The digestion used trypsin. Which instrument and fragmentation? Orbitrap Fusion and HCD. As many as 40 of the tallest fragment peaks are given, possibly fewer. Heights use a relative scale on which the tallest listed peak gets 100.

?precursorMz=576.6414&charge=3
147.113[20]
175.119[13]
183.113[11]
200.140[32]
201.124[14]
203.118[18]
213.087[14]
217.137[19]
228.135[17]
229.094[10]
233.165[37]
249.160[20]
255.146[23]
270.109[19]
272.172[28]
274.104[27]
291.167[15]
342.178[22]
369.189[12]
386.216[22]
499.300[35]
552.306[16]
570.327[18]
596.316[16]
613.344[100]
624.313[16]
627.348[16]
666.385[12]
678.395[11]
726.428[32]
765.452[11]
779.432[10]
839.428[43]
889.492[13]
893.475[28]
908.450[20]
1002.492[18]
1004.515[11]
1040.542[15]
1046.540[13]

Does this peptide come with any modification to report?
None.

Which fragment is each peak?
y1 +R at 175.119, y2 +P at 272.172, y3 +N at 386.216, y4 +L at 499.300, y5 +N at 613.344, y6 +L at 726.428, y7 +Y at 889.492, y8 +D at 1004.515, b5 at 570.327, b6 +G at 627.348, b8 +PD at 839.428, b9 +Y at 1002.492, y2-NH3 at 255.146, y3-NH3 at 369.189, y5-NH3 at 596.316, internal LN-CO at 200.140, internal PD at 213.087, internal LN at 228.135, internal GPD at 270.109, internal NLN at 342.178

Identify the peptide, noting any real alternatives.
KNDVLGPDYLNLNPR
Confidence: high
Could also be: n/a
Likely also present: LFNNLYIEK, charge 2, m/z 577.32; its peaks: y1 at 147.113, y4 at 552.306, y6 at 779.432, y7 at 893.475, y8 at 1040.542